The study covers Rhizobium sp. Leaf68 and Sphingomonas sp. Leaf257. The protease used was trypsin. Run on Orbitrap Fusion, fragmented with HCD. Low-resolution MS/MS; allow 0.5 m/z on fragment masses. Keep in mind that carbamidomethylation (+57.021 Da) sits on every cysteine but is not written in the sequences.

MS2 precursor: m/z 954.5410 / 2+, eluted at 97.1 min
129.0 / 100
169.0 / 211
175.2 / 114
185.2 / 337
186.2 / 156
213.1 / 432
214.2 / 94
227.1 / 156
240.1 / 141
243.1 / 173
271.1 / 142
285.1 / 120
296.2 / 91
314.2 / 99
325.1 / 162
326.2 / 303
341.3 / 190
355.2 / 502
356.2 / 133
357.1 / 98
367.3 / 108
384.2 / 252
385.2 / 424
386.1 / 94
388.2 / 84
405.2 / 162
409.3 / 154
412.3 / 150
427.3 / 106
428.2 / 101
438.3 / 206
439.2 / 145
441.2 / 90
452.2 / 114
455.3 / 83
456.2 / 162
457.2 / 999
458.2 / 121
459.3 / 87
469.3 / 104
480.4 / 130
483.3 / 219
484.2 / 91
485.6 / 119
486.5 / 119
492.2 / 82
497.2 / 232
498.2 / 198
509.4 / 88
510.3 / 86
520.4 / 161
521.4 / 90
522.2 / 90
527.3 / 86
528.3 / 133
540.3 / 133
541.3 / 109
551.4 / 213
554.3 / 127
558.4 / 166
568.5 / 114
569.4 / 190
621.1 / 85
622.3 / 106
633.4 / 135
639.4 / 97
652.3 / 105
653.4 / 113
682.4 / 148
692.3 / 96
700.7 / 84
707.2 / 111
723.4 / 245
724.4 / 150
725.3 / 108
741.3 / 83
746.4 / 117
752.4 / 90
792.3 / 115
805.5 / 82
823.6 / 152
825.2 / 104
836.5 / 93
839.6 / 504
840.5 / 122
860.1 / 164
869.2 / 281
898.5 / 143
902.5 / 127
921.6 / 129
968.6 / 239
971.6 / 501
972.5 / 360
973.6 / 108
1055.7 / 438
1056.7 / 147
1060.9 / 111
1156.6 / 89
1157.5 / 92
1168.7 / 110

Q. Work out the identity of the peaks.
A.
  175.2 y1
  405.2 y3
  520.4 y4
  633.4 y5
  746.4 y6
  971.6 y8
  1156.6 y10
  213.1 b2
  326.2 b3
  497.2 b6
  653.4 b8
  752.4 b9
  388.2 y3-17
  839.6 y17-18^2
  185.2 a2
  355.2 a4
  412.3 a5
  469.3 a6
  972.5 y8 iso1

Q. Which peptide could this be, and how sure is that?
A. IVIGGGVGVGQPQLLDMVR (99%)

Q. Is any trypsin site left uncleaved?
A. No missed sites.

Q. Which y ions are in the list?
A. y1, y3, y4, y5, y6, y8 and y10.

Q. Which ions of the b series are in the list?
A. b2, b3, b6, b8 and b9.